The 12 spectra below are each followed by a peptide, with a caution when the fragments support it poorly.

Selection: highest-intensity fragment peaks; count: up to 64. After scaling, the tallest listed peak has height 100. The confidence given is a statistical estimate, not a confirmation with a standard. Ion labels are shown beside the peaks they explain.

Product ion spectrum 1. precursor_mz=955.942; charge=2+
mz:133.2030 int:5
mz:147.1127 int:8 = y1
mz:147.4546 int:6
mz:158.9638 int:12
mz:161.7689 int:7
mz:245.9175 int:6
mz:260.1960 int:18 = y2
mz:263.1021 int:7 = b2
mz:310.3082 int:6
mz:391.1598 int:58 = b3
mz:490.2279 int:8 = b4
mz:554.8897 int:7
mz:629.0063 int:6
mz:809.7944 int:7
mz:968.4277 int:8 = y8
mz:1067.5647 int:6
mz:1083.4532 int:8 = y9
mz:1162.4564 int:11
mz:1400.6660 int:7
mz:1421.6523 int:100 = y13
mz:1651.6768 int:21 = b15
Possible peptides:
- FDQVPVAADGSYTYDLK, carrying a sodium ion in place of a proton (+21.982 Da) at an undetermined site, probability 40%
- none of these, probability 60%

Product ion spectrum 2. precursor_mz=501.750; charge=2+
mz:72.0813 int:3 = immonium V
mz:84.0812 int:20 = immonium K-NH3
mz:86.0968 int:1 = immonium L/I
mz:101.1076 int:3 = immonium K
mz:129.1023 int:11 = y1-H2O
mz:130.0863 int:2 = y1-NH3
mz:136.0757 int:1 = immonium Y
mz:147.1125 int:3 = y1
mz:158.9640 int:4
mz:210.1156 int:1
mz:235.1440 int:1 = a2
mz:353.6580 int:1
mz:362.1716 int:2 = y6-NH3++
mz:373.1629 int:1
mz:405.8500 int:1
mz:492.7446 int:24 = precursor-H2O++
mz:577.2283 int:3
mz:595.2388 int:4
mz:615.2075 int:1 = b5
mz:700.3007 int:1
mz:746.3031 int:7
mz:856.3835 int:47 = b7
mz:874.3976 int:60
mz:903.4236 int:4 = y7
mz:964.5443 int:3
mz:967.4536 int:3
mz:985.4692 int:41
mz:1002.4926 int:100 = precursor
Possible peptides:
- VYNAELKK, carrying a calcium ion in place of two protons (+37.947 Da) at an undetermined site, probability 30%
- none of these, probability 70%

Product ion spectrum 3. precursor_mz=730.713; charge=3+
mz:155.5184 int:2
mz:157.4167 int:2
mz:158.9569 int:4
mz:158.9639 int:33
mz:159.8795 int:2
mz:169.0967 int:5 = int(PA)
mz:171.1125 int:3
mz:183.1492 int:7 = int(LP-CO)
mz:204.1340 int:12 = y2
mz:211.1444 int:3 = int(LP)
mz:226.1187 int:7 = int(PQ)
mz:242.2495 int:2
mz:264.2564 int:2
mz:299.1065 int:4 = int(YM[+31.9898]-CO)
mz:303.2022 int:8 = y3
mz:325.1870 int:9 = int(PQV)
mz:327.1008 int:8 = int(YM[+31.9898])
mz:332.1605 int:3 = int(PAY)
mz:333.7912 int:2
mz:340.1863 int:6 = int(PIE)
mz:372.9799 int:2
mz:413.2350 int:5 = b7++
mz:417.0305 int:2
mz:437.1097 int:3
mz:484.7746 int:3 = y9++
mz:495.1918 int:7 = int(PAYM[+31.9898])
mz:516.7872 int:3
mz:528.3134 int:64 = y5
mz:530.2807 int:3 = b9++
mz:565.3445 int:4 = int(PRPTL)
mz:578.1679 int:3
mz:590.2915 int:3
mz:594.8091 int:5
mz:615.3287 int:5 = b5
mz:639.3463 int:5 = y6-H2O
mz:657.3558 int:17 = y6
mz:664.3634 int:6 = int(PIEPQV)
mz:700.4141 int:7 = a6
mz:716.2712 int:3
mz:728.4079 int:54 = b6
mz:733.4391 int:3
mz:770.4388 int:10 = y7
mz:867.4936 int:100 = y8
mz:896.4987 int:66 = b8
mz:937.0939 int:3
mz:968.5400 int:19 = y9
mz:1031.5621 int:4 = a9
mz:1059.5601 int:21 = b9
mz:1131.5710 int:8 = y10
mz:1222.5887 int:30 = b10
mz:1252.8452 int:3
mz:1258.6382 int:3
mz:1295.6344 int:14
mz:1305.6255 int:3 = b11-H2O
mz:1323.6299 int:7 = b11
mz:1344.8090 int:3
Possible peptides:
- YPRPTLPAYM[+31.9898]TPIEPQVGK, probability 90%
Intensity explained: 83% | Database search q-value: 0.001 | Order not fixed by the main ion series: Y1-T5, P15-Q16, G18-K19

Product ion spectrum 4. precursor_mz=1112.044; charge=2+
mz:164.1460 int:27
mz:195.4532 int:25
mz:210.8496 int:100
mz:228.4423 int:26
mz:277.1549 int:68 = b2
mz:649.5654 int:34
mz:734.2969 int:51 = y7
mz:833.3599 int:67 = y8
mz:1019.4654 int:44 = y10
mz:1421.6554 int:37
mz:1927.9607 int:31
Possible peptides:
- IYLANEVSNTVSVVDGN[+0.9840]DNAK, probability 35%
- IYLANEVSNTVSVVDGNDN[+0.9840]AK, probability 20%
- none of these, probability 45%
These differ only in where the modification sits.

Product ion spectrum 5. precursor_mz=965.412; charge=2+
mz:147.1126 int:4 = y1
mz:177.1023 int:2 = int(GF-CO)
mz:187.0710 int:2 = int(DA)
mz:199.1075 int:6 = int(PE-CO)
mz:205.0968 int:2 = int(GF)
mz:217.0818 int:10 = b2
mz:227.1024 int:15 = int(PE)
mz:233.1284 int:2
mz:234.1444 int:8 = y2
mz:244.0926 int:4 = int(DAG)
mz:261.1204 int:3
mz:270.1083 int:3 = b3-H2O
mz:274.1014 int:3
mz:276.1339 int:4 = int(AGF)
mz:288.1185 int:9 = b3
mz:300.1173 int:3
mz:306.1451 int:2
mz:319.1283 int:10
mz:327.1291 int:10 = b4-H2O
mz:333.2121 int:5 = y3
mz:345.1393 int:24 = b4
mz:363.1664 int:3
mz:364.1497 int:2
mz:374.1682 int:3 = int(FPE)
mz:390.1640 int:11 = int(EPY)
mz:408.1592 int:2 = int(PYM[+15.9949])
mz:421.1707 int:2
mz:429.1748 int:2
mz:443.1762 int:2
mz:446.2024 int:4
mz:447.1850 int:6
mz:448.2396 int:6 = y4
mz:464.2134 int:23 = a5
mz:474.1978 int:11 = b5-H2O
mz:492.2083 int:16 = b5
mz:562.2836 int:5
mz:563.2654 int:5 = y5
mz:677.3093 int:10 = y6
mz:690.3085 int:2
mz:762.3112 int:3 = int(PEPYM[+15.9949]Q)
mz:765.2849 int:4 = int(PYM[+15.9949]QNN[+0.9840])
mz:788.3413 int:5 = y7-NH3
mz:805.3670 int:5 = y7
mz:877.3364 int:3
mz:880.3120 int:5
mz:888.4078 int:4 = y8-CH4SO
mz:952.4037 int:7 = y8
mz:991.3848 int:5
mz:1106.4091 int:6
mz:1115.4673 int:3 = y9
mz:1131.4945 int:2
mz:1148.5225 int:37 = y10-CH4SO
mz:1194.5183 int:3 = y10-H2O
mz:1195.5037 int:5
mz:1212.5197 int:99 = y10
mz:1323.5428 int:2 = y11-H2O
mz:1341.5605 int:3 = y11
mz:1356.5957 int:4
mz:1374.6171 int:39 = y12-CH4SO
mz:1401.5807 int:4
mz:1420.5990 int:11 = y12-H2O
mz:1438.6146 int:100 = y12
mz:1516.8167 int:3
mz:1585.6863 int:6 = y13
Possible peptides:
- TDAGFPEPYM[+15.9949]QNN[+0.9840]DVSK, probability 60%
- TDAGFPEPYM[+15.9949]QN[+0.9840]NDVSK, probability 40%
These differ only in where the modification sits.

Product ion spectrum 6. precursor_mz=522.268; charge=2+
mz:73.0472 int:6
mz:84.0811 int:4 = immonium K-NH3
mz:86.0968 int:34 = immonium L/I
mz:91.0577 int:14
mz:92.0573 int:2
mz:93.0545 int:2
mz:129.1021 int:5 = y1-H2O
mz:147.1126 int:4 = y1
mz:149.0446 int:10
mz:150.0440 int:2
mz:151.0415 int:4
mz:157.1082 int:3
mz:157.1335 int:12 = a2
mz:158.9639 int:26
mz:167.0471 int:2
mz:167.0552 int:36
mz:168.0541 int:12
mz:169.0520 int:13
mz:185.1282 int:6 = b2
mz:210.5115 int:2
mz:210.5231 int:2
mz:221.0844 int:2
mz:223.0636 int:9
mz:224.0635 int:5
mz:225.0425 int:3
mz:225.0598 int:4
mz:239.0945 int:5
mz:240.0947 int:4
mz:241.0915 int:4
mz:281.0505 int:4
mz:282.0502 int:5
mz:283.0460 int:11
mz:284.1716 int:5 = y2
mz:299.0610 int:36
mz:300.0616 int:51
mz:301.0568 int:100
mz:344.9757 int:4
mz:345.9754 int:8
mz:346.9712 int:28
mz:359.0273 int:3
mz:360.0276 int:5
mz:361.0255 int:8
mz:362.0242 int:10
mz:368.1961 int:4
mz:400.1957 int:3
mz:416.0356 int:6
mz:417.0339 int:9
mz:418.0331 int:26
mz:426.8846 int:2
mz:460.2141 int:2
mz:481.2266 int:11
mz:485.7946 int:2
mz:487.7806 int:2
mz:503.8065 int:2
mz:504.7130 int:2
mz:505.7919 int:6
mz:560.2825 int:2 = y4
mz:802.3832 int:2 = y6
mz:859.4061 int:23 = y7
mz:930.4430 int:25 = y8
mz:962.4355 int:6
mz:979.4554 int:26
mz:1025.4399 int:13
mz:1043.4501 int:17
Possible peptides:
- IAGNQM[+31.9898]LHK, probability 75%
- none of these, probability 25%

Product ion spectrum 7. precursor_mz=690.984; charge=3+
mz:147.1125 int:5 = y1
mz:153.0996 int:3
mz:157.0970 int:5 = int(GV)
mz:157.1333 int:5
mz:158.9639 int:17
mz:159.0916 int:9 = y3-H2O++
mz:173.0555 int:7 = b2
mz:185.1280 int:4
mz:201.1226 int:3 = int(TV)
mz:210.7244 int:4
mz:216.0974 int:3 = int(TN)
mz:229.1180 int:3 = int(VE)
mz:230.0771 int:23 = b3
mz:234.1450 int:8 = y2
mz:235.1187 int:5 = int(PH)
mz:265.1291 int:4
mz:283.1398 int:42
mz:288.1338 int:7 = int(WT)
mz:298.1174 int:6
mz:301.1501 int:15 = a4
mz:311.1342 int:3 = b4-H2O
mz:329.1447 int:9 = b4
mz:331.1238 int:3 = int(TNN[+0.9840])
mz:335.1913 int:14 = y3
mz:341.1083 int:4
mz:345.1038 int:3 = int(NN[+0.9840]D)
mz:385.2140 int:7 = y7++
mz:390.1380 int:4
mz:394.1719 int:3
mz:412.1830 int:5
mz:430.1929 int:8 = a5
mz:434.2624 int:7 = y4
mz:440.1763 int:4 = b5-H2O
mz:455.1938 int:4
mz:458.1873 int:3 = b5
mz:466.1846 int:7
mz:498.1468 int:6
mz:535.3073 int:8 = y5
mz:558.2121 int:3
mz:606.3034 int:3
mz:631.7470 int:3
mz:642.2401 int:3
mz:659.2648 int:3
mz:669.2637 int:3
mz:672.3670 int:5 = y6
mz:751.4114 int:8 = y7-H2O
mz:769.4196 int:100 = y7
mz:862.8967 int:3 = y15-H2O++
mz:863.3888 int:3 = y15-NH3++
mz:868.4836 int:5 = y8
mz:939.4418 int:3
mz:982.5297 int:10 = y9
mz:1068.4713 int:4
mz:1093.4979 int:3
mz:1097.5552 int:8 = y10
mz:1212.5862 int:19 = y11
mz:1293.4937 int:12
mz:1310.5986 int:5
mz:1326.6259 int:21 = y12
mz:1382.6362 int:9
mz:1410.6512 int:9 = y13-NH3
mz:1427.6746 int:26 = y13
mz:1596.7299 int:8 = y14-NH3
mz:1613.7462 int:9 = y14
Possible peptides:
- GDGVEWTNN[+0.9840]DNVPHTVTSK, probability 65%
- GDGVEWTN[+0.9840]NDNVPHTVTSK, probability 35%
These differ only in where the modification sits.

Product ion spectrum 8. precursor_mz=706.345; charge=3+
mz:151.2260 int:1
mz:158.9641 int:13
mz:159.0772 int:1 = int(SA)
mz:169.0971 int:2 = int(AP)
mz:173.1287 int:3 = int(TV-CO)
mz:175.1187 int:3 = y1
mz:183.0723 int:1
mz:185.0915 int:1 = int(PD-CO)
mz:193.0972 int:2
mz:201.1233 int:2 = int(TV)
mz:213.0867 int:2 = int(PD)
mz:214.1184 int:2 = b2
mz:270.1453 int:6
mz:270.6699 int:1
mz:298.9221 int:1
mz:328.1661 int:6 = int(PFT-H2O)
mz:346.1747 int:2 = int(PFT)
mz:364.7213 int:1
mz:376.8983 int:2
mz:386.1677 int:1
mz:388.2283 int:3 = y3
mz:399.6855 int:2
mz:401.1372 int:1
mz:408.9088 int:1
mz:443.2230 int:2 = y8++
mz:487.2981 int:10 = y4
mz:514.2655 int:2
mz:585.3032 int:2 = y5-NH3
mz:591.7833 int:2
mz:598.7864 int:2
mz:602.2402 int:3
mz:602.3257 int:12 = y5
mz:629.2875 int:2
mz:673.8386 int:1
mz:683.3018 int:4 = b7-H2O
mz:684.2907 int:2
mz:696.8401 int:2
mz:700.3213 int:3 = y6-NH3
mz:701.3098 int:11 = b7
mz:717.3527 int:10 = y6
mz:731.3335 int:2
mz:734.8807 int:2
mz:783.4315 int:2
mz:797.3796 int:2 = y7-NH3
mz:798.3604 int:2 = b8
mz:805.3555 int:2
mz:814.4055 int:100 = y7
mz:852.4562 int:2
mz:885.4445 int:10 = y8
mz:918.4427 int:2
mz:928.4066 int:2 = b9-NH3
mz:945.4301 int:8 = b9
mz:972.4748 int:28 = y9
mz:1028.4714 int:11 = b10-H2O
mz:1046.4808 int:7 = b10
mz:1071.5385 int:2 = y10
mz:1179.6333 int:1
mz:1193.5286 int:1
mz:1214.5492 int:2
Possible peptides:
- VNTDAQ[+0.9840]APFTVSAPDDVNVR, probability 50%
- VN[+0.9840]TDAQAPFTVSAPDDVNVR, probability 20%
- none of these, probability 30%
These differ only in where the modification sits.

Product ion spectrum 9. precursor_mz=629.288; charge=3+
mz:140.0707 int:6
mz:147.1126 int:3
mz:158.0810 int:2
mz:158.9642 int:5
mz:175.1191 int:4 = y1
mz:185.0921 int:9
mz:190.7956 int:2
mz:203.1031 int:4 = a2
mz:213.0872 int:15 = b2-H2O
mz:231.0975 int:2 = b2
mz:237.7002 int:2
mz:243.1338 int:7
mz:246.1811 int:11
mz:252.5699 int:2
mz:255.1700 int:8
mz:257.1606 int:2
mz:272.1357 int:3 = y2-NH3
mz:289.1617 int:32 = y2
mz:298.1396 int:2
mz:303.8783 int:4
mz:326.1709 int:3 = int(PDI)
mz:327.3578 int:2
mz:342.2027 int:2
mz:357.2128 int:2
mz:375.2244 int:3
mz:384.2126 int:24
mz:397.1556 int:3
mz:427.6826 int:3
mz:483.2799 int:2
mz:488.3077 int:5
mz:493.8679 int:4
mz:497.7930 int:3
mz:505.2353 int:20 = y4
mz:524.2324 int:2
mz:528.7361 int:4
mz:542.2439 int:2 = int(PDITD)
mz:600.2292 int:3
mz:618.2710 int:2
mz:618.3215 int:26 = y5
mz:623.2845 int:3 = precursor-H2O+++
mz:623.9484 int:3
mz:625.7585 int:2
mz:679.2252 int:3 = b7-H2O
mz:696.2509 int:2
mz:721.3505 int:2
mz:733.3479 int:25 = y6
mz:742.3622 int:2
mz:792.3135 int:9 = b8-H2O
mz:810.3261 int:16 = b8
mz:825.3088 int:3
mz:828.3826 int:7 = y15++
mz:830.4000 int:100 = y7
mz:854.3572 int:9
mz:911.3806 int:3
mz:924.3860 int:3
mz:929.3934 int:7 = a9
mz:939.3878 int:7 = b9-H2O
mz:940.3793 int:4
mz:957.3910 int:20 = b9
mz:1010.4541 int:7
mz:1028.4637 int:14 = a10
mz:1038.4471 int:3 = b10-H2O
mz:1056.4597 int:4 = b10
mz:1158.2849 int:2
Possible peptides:
- ETGDNTGIFVPDITDNR, carrying a sodium ion in place of a proton (+21.982 Da) at an undetermined site, probability 90%

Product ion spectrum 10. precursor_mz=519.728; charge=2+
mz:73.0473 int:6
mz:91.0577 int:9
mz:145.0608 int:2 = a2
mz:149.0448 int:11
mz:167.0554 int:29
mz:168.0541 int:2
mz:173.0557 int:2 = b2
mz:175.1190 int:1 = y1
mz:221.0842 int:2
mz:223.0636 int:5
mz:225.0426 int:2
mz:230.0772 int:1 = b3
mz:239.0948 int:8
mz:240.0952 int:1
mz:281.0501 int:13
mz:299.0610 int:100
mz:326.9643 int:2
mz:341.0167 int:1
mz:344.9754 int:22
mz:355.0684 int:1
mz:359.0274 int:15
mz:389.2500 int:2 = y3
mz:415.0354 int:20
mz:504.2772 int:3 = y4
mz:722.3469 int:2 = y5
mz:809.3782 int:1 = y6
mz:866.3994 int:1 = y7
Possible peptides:
- DGGSW[+31.9898]DTLR, probability 40%
- none of these, probability 60%

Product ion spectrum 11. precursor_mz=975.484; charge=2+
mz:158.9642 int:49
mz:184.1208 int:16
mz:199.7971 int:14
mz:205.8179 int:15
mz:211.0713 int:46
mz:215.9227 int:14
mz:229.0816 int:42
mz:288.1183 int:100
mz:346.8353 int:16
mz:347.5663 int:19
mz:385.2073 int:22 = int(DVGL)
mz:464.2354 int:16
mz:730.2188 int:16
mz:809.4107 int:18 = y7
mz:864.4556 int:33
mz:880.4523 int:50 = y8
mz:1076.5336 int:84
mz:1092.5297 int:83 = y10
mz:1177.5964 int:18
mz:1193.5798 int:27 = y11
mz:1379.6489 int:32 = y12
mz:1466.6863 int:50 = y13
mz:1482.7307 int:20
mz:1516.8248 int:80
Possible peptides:
- VDVGLSWTPDAP[+15.9949]GTYTVR, probability 35%
- none of these, probability 65%

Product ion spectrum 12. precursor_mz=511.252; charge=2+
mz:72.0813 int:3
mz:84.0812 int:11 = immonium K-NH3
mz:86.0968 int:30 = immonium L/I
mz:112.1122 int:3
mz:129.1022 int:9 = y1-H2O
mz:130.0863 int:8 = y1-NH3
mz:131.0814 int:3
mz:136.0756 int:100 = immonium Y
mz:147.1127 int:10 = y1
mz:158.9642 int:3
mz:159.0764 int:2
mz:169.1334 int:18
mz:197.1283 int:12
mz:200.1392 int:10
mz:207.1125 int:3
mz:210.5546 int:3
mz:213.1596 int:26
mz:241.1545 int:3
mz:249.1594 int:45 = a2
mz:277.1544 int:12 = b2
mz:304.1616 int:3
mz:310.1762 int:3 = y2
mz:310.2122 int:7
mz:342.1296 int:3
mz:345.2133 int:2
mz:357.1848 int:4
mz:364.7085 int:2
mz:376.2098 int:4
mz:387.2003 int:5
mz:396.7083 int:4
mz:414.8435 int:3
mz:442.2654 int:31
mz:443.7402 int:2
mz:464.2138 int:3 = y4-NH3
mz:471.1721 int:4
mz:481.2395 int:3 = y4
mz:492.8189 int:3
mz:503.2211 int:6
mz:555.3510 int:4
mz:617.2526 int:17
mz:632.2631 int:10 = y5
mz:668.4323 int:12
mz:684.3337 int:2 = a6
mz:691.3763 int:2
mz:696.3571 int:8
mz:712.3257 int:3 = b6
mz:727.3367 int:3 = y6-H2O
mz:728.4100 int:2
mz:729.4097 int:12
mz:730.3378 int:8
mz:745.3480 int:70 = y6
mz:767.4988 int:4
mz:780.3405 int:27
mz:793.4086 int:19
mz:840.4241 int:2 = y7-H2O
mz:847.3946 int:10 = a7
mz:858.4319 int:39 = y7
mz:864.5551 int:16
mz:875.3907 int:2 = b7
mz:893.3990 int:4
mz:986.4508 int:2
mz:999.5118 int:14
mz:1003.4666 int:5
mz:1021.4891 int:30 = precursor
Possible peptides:
- YLLENGYK and a sodium ion in place of a proton (+21.982 Da), position not fixed by the fragments, probability 90%

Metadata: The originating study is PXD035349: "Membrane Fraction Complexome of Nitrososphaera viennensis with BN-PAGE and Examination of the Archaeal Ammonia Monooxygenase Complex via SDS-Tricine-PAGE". The sample comes from Nitrososphaera viennensis EN76. The study characterises the membrane protein complexes of the ammonia-oxidizing archaeon Nitrososphaera viennensis to determine the subunit composition of the ammonia monooxygenase (AMO) complex. Membrane proteins from bioreactor-grown cells were separated by blue native PAGE, and gel bands were analysed by proteomics. The main AMO band was further resolved by SDS-Tricine-PAGE, and an AmoC band was digested with trypsin, chymotrypsin or GluC to distinguish AmoC homologs. Proteins were cut into peptides with trypsin. These spectra were measured on Q Exactive HF. The software merged each recognised isotope cluster into one peak at charge 1.